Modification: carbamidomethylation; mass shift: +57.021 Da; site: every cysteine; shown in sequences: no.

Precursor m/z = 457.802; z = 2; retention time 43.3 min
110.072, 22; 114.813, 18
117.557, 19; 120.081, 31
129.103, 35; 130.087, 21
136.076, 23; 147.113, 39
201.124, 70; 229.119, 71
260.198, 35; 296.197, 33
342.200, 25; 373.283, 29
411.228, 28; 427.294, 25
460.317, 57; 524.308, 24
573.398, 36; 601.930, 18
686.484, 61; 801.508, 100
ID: IDLLSLLK
Reliability: confident, 98%
Elemental formula: C43H79N9O12
Share of listed intensity explained: 77%
Bonds covered: 7 of 7
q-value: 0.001
Observed mass: 913.589 Da
Order not shown by the fragments: none
Peaks accounted for:
y1-H2O+ 129.10
y1-NH3+ 130.09
y1+ 147.11
a2+ 201.12
b2+ 229.12
y2+ 260.20
b3+ 342.20
y3+ 373.28
internal-LLSL 427.29
y4+ 460.32
b5-H2O+ 524.31
y5+ 573.40
y6+ 686.48
y7+ 801.51

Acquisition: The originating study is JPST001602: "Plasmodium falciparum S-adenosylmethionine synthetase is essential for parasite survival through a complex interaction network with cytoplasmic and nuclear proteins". Experimental condition: organism: Plasmodium falciparum; strain: NF54; extract: streptavidin pull-down of biotinylated proteins; method: nanoLC-MS/MS Orbitrap Exploris 480 DDA positive mode. Proteins were digested with trypsin. Ion dissociation was performed by HCD.